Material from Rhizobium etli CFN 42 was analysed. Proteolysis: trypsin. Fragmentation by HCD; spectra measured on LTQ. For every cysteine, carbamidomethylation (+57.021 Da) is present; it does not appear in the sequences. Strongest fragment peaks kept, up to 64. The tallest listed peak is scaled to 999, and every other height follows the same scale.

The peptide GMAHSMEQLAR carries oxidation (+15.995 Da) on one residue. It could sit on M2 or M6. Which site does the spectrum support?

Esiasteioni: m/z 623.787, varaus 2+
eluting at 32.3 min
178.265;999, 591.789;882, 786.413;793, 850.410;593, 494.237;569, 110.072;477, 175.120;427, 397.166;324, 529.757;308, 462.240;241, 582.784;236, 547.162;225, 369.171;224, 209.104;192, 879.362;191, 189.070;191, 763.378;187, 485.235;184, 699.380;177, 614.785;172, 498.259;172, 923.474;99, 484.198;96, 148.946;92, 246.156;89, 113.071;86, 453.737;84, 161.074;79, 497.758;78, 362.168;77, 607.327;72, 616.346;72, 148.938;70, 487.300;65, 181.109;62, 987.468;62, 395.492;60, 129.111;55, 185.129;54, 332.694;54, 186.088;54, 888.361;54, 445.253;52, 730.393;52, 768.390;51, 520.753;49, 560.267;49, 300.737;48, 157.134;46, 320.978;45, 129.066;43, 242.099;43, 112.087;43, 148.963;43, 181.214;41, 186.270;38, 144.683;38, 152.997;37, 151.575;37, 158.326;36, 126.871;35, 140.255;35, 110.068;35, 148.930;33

For b4 at 397.166, y8^2 at 494.237 and y7 at 850.410, M6 gives a match and placement on M2 gives none. Assigned site M6: GMAHSM(ox)EQLAR.

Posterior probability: 99%
What each peak is: [(175.120, "y1"), (246.156, "y2"), (487.300, "y4"), (616.346, "y5"), (763.378, "y6"), (850.410, "y7"), (987.468, "y8"), (494.237, "y8^2"), (529.757, "y9^2"), (189.070, "b2"), (397.166, "b4"), (484.198, "b5"), (699.380, "y6-CH4SO"), (786.413, "y7-CH4SO"), (923.474, "y8-CH4SO"), (462.240, "y8-CH4SO^2"), (485.235, "y8-H2O^2"), (497.758, "y9-CH4SO^2"), (520.753, "y9-H2O^2"), (242.099, "b3-H2O"), (161.074, "a2"), (369.171, "a4"), (591.789, "prec-CH4SO^2"), (614.785, "prec-H2O^2"), (110.072, "imm H"), (112.087, "imm R-NH3")]